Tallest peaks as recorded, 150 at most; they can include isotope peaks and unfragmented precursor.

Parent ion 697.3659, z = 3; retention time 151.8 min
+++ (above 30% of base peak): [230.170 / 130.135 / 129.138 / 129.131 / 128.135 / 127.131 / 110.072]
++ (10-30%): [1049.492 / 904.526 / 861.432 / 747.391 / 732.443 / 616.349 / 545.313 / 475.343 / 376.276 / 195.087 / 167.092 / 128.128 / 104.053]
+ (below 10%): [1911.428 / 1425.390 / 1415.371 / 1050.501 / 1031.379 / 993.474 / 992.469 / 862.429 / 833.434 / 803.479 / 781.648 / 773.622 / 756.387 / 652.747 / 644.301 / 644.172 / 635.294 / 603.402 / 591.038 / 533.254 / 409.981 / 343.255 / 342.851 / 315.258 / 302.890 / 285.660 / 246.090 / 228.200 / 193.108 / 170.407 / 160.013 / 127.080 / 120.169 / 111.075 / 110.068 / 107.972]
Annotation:
* 376.276 = y1
* 475.343 = y2
* 603.402 = y3
* 732.443 = y4
* 803.479 = y5
* 904.526 = y6
* 343.255 = b1
* 545.313 = b3
* 616.349 = b4
* 747.391 = b5
* 861.432 = b6
* 992.469 = b7
* 1049.492 = b8
* 644.301 = b10^2
* 635.294 = b10-H2O^2
* 315.258 = a1
* 833.434 = a6
* 167.092 = internal GH-CO
* 195.087 = internal GH
* 246.090 = internal MN
* 104.053 = imm(M)
* 110.072 = imm(H)
* 230.170 = whole tag
* 127.131 = reporter ion
* 128.128 = reporter ion
* 128.135 = reporter ion
* 129.131 = reporter ion
* 129.138 = reporter ion
* 130.135 = reporter ion
* 111.075 = imm(H) M+1
* 862.429 = b6 M+1
* 993.474 = b7 M+1
* 1050.501 = b8 M+1
ID: (tmt)-ISDAMNMGHTAEQVK(tmt) - 99%
PTMs: a TMT 6/10/11-plex tag on the N-terminus and a TMT 6/10/11-plex tag on K15; Chemical formula: C82[13C]8H150N22[15N]2O28S2; Theoretical neutral mass: 2089.0702 Da; Error: +2.7 ppm; Explained intensity: 86%; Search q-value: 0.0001; Source protein: Ubiquinone biosynthesis protein (G1THF1); Location: 148-162; Precursor neutral mass: 2089.076 Da; Order not fixed by the main ion series: S2-D3

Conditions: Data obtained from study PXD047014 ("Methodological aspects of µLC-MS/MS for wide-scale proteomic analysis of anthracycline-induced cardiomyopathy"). The sample was sourced from Oryctolagus cuniculus. The study tests whether microflow LC-MS/MS can replace nanoflow LC-MS/MS for deep TMT-based proteomics, applied to rabbit left ventricular myocardium from severe daunorubicin-induced cardiomyopathy. Three daunorubicin-treated and three saline control rabbits were TMT-labelled, pooled, and analysed after 1D or 2D (high-pH fractionation) separation. The sample: strain: New Zealand White; material: left ventricular myocardium; tmt channels: daunorubicin-treated and saline control, 3 animals each. Enzyme: trypsin. Instrument and fragmentation method: Q Exactive, HCD.